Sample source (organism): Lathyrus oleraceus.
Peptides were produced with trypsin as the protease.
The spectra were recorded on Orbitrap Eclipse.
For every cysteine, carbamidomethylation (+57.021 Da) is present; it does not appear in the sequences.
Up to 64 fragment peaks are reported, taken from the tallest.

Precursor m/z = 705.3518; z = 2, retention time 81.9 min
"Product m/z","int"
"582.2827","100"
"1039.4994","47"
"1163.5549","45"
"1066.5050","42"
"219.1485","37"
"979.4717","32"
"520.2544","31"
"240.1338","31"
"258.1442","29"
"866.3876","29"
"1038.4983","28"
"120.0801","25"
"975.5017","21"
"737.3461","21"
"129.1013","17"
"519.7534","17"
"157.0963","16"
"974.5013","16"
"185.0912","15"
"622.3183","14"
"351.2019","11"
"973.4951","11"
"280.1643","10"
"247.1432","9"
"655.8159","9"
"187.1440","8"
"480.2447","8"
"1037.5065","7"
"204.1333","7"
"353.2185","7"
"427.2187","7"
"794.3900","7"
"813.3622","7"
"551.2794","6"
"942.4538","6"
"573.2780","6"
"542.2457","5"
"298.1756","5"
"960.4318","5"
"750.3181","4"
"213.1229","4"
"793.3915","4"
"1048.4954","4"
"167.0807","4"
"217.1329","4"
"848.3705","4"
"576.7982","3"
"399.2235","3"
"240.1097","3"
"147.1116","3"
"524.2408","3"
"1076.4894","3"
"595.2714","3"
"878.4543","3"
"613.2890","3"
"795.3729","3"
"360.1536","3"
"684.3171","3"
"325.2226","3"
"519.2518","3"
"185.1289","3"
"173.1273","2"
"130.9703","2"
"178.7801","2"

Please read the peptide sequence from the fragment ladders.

From precursor m/z 705.3518 and charge 2+, the neutral mass comes to 1408.689 Da.

Beginning at water plus a proton (19.018), read the y ions from the C-terminus:
y1 147.1116: +128.0938 = K
y2 204.1333: +57.0217 = G
y3 351.2019: +147.0686 = F
y4 480.2447: +129.0428 = E
y5 551.2794: +71.0347 = A
y6 622.3183: +71.0389 = A
y7 737.3461: +115.0278 = D
y8 866.3876: +129.0415 = E
y9 979.4717: +113.0841 = L/I
y10 1066.5050: +87.0333 = S
y11 1163.5549: +97.0499 = P
MH+ exceeds the last y ion by 246.14, corresponding to a gap that could be F + V

That gives (246.14 Da)PSLEDAAEFGK; these steps do not settle the rest. Leu and Ile weigh the same, so both are written L.

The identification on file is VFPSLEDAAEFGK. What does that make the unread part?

Gap 246.14 -> VF (246.137)
Total: 1408.687 Da calculated, 1408.689 Da from the precursor.

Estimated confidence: 0.99
Peak labels:
120.08,F immonium
129.10,y1-H2O
147.11,y1
157.10,internal PS-CO
167.08,internal PS-H2O
185.09,internal PS
204.13,y2
219.15,a2
247.14,b2
280.16,internal PSL-H2O
298.18,internal PSL
351.20,y3
427.22,internal PSLE
480.24,y4
542.25,internal PSLED
551.28,y5
573.28,y11-H2O^2
582.28,y11^2
622.32,y6
655.82,y12^2
737.35,y7
848.37,y8-H2O
866.39,y8
979.47,y9
1048.50,y10-H2O
1066.51,y10
1163.55,y11